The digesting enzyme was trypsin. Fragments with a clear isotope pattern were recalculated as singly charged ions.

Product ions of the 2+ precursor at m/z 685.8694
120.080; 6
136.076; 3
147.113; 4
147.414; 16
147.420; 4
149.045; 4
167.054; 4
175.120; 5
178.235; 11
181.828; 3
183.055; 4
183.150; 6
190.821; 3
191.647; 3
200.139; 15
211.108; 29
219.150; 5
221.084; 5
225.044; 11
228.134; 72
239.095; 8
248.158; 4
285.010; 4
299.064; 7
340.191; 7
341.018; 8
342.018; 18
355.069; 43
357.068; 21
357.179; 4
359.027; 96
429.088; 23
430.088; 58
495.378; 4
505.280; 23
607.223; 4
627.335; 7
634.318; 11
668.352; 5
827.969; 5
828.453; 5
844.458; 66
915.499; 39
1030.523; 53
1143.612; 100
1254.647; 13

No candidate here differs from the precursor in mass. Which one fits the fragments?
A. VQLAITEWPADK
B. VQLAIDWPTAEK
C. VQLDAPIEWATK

Option: C; peptide: VQLDAPIEWATK.

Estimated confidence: confident
Fragment ions: y1 = 147.113, a2 = 200.139, b2-NH3 = 211.108, b2 = 228.134, y2 = 248.158, int QLD = 357.179, y4 = 505.280, y11-H2O(2+) = 627.335, y5 = 634.318, y7 = 844.458, y8 = 915.499, y9 = 1030.523, y10 = 1143.612, y11-NH3 = 1254.647